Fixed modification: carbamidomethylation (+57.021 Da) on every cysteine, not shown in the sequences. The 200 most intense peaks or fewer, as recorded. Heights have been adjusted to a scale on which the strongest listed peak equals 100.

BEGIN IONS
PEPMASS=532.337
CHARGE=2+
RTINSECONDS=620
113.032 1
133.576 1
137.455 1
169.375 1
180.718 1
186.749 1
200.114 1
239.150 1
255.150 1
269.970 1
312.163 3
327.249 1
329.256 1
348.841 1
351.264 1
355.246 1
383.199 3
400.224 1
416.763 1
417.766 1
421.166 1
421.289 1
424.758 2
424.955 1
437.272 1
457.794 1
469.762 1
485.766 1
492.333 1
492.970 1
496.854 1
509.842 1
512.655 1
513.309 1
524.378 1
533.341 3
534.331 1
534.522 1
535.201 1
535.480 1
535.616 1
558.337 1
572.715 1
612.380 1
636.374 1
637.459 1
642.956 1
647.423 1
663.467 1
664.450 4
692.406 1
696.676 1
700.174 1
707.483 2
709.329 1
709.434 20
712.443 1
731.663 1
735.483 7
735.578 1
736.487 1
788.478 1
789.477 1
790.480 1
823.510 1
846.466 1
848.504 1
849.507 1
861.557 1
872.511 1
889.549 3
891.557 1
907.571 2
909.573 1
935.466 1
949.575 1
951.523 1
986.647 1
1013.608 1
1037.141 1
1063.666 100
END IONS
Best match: VVRPVIAPGR
Posterior probability: 0.99
Modifications: none
Theoretical neutral mass: 1062.6662 Da
Explained intensity: 82%
Cleavages seen: 6 of 9
Organism: Caulobacter vibrioides
Precursor neutral mass: 1062.659 Da
Termini: one end was not made by the enzyme
Residues the ladder does not order: V1-R3, P8-G9
Fragment ions: 312.163 y3-NH3, 327.249 a3, 355.246 b3, 383.199 y4-NH3, 400.224 y4, 424.758 y8-NH3^2, 513.309 y5, 534.331 b5-NH3, 612.380 y6, 647.423 b6-NH3, 664.450 b6, 692.406 y7-NH3, 709.434 y7, 735.483 b7, 736.487 b7 isotope, 848.504 y8-NH3, 849.507 y8-NH3 isotope, 861.557 a9, 889.549 b9, 1063.666 prec

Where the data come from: Digestion was done with trypsin. The measurements were made on timsTOF Pro.